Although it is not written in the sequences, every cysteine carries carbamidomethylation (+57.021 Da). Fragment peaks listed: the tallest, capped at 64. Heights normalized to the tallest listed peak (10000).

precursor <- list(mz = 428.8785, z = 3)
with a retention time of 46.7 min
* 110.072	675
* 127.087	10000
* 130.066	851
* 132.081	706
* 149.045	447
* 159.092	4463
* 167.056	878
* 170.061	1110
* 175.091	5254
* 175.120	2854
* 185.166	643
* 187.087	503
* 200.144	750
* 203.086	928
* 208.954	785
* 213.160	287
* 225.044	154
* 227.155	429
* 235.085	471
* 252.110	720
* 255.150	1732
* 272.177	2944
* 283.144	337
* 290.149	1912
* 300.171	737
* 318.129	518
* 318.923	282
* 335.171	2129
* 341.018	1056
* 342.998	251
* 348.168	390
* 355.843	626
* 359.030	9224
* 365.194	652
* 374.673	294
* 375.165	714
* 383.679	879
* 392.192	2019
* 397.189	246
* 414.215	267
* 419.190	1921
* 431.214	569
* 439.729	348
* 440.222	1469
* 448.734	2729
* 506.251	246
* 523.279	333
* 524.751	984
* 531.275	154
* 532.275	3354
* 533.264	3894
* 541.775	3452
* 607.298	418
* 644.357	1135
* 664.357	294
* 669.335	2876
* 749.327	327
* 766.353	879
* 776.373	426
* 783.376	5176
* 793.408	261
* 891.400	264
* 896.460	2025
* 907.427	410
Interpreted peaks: {"175.120": "y1", "290.149": "y2", "419.190": "y3", "532.275": "y4", "669.335": "y5", "335.171": "y5^2+", "783.376": "y6", "392.192": "y6^2+", "896.460": "y7", "448.734": "y7^2+", "541.775": "y8^2+", "607.298": "y9^2+", "203.086": "b2", "766.353": "y6-NH3", "383.679": "y6-NH3^2+", "439.729": "y7-H2O^2+", "440.222": "y7-NH3^2+", "533.264": "y8-NH3^2+", "175.091": "a2", "252.110": "internal NH", "272.177": "internal WL-CO", "300.171": "internal WL", "318.129": "internal MW", "365.194": "internal LNH", "414.215": "internal WLN", "431.214": "internal MWL", "110.072": "imm H", "159.092": "imm W"}
Proposed peptide: AMWLNHLEDR
Certainty: 0.99
Theoretical neutral mass: 1283.6081 Da
Backbone bonds with an ion: 9 of 9
Measured neutral mass: 1283.614 Da
Stretches of unproven order: none

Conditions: Derived from Homo sapiens. Fragment ions were generated by HCD.